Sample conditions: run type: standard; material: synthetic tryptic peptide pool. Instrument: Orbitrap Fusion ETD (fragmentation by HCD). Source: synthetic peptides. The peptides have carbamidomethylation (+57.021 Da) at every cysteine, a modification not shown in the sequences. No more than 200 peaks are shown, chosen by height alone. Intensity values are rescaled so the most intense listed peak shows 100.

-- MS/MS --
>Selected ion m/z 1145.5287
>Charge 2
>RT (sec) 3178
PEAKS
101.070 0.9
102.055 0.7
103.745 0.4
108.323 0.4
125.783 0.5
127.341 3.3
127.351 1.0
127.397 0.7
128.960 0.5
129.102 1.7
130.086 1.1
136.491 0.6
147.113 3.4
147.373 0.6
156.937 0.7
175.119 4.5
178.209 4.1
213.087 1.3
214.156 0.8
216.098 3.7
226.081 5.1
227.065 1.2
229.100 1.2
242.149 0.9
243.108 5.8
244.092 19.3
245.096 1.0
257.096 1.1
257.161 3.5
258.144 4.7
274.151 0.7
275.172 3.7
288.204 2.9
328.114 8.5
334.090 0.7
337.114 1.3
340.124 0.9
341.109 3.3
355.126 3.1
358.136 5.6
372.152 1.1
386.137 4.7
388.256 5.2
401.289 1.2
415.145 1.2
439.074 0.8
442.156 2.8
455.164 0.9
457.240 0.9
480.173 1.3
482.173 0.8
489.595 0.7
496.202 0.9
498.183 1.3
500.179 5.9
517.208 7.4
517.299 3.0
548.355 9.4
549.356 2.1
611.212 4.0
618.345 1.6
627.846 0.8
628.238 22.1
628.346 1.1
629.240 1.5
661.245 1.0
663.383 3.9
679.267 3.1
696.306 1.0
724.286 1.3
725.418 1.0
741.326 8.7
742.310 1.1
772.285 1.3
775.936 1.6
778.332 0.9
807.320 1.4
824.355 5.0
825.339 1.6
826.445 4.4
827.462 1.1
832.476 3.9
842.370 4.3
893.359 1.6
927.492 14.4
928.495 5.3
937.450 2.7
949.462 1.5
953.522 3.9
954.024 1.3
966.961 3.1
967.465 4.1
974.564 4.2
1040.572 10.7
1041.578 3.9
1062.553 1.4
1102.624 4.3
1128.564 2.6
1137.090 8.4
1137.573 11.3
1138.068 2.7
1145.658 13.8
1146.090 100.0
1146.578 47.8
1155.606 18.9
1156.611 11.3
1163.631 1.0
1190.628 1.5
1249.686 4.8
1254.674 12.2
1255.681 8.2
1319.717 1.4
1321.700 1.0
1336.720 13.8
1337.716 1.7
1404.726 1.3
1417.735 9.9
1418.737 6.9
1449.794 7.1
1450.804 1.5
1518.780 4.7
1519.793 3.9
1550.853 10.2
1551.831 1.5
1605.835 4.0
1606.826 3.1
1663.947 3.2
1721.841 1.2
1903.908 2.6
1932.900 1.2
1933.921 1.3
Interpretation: NENPDDSTYVDITYDFIIR, probability 99%
Monoisotopic mass: 2289.0437 Da; Intensity explained: 32%; Backbone bonds with an ion: 14 of 18; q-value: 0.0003; Observed mass: 2289.043 Da; Residues the ladder does not order: N1-E2, P4-S7
Ion assignments:
  244.092 b2
  1155.606 y9
  927.492 y7
  1254.674 y10
  1156.611 y9 iso1
  1040.572 y8
  1417.735 y11
  548.355 y4
  328.114 PDD internal
  1255.681 y10 iso1
  1418.737 y11 iso1
  358.136 b3
  928.495 y7 iso1
  226.081 b2-H2O
  1518.780 y12
  175.119 y1
  826.445 y6
  967.465 y16 2+ iso1
  1041.578 y8 iso1
  1519.793 y12 iso1
  663.383 y5
  216.098 a2
  341.109 b3-NH3
  966.961 y16 2+
  288.204 y2
  442.156 NPDD internal
  549.356 y4 iso1
  227.065 b2-NH3
  401.289 y3
  415.145 PDDS internal
  628.346 y10 2+ iso1
  827.462 y6 iso1
  245.096 b2 iso1
  340.124 b3-H2O
  627.846 y10 2+
  102.055 imm. E